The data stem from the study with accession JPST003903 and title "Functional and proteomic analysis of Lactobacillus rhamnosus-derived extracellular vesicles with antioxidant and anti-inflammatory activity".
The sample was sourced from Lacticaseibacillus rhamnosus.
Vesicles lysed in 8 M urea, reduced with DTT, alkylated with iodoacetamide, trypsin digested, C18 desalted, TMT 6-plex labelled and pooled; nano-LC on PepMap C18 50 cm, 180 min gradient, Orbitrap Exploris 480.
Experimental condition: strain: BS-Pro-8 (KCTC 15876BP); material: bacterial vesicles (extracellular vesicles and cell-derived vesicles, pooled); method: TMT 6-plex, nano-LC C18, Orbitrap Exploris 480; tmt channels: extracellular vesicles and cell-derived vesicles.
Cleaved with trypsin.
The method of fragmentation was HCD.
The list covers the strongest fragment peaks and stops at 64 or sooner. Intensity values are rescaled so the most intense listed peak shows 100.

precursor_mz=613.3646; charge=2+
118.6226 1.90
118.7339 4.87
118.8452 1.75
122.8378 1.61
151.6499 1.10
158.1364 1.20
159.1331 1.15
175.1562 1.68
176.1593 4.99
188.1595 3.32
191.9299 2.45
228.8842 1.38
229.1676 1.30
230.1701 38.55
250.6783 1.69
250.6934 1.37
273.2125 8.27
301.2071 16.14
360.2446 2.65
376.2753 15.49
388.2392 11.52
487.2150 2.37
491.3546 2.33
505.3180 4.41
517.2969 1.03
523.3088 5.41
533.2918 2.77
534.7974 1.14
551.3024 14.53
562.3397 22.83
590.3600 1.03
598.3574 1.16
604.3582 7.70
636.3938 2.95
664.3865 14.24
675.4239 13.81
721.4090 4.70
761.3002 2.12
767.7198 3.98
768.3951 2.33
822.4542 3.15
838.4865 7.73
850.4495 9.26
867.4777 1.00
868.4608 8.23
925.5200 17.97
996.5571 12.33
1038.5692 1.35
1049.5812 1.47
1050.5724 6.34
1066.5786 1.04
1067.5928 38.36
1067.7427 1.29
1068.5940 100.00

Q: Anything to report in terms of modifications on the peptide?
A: Yes, it bears a TMT 6/10/11-plex tag on the N-terminus and a TMT 6/10/11-plex tag on K7.

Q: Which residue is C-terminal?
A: Lysine, symbol K.

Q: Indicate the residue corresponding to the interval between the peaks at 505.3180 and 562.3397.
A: The gap amounts to 57.0217; the matching residue is glycine (G) at residue mass 57.0215.

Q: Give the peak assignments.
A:
- cleaved tag, 230.1701
- a1, 273.2125
- b1, 301.2071
- a2, 360.2446
- y1, 376.2753
- b2, 388.2392
- y2, 505.3180
- a3, 523.3088
- b3-18, 533.2918
- b3, 551.3024
- y3, 562.3397
- parent-18(2+), 604.3582
- a4, 636.3938
- b4, 664.3865
- y4, 675.4239
- b5, 721.4090
- a6, 822.4542
- y5, 838.4865
- b6, 850.4495
- y6, 925.5200

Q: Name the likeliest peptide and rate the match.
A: [TMT6plex]-ASYLGEK[TMT6plex] [0.99]

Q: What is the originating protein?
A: phosphoenolpyruvate--glycerone phosphotransferase (BWR10_02310, A0AAX0K6M8), residues 163 to 169; it is shared, with other genes numbering 1.